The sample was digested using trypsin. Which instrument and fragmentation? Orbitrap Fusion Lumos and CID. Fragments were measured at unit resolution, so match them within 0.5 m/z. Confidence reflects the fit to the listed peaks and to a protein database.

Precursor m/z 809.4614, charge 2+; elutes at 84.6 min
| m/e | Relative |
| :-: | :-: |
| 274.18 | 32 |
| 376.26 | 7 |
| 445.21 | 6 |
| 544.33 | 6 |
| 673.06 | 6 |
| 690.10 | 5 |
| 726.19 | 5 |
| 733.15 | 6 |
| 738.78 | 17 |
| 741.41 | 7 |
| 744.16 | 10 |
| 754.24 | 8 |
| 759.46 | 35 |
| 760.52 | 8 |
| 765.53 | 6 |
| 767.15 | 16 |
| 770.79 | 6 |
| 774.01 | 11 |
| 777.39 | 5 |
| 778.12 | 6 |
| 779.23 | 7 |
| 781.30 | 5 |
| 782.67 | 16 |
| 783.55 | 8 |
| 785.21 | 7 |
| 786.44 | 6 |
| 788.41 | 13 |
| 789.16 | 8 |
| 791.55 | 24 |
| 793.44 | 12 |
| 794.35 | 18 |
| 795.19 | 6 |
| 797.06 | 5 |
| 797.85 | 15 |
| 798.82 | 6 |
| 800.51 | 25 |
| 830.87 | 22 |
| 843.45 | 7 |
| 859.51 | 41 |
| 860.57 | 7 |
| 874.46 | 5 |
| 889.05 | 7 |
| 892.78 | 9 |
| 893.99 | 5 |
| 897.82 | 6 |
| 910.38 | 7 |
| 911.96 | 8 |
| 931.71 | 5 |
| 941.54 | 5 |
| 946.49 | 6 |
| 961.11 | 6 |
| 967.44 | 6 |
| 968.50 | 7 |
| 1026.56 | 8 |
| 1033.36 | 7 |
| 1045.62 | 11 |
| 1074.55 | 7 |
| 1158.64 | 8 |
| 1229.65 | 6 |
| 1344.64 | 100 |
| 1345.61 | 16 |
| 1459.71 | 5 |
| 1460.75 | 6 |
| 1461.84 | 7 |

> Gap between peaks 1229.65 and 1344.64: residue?
The difference is 114.99, which corresponds to aspartate (D), residue mass 115.03.

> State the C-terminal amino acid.
Arginine, i.e. R.

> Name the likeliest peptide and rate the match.
#1 [TMT6plex]-AGSVSLDSVLADVR (very strong, 99%)

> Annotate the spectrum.
b12	1344.64
b7	859.51
y7	759.46
y2	274.18
precursor-H2O²⁺	800.51
b12 iso1	1345.61
b9	1045.62
b10	1158.64
y7 iso1	760.52
y10	1074.55
y7-H2O	741.41
b7 iso1	860.57
b3	445.21
b8	946.49
b11	1229.65
b4	544.33
y8	874.46